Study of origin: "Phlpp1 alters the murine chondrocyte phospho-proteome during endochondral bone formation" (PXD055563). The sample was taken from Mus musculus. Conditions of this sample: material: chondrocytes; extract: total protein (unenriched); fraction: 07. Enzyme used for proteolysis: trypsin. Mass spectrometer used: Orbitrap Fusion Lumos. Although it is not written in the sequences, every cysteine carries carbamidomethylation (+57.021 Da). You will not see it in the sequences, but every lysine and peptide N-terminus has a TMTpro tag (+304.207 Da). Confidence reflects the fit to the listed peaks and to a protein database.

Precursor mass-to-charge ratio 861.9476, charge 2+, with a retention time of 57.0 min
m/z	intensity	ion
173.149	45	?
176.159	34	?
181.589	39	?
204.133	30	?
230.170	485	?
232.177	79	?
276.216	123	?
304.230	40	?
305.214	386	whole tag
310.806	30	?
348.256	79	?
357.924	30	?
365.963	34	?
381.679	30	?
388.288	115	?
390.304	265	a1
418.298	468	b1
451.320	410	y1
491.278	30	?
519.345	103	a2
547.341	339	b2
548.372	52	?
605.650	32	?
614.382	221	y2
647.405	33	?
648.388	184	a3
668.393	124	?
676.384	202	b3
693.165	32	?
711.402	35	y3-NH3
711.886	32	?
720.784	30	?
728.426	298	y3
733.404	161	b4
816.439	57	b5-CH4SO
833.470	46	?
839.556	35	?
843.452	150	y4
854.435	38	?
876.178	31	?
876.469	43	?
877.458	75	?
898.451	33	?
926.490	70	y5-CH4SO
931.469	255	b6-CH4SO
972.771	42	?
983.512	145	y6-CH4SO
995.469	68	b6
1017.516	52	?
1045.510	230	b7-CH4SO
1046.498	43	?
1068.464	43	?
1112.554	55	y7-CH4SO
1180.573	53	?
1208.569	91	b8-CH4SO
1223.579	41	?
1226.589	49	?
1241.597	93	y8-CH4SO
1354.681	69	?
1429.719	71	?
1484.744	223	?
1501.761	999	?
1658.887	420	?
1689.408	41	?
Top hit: LEEGM[Oxidation]DNYK (0.99)
Modified residues: oxidation on M5
Chemical formula: C62[13C]14H121N13[15N]4O25S
Calculated monoisotopic mass: 1721.8791 Da
Precursor error: +0.9 ppm
Intensity explained: 52%
Bonds covered: 8 of 8
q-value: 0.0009
From protein: Glutathione S-transferase omega-1 (Gsto1, O09131)
Position in protein: 153-161
Organism: Mus musculus
Neutral mass: 1721.881 Da